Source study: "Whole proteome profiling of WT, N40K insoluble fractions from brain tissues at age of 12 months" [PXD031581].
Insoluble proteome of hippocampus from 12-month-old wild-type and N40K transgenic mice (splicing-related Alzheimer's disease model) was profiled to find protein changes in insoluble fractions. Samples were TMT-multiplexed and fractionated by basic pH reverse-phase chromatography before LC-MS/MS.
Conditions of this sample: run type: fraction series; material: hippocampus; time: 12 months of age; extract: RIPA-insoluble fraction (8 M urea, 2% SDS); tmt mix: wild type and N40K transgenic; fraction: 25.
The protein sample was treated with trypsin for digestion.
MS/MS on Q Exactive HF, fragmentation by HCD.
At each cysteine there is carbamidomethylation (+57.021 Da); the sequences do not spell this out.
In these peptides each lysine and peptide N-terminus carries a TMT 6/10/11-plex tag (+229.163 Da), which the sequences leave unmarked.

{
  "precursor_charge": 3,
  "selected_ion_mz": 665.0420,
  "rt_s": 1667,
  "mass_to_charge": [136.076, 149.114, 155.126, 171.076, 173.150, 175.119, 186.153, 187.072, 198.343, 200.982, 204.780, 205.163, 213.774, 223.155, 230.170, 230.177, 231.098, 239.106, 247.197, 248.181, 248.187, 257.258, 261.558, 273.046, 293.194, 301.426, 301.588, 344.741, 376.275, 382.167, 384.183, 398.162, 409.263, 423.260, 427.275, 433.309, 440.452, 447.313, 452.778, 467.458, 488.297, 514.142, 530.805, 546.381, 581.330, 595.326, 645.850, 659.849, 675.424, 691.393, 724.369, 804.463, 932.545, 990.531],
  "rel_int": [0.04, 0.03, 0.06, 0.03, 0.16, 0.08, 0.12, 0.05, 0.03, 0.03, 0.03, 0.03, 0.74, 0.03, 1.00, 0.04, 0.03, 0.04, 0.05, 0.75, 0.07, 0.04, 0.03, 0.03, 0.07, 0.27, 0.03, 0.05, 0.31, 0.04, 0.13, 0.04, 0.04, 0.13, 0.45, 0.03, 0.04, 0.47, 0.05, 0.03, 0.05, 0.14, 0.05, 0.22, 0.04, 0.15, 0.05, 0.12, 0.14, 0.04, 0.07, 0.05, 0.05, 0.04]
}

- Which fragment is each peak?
  376.275,y1
447.313,y2
546.381,y3
675.424,y4
804.463,y5
990.531,y7
423.260,b3^2+
932.545,b4
530.805,b6^2+
595.326,b7^2+
659.849,b8^2+
724.369,b9^2+
230.170,tag ion

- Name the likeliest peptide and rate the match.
  KEESAGEEQ[+0.9840]VAK (0.99)

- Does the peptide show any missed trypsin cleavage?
  1 found, after K1.

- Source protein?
  Neurofilament light polypeptide (Nefl, P08551), residues 529 to 540.

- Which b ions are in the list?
  b3, b4, b6, b7, b8 and b9.

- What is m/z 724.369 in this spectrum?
  The ion at m/z 724.369 is b9^2+, corresponding to the first 9 residues (KEESAGEEQ), charge 2+.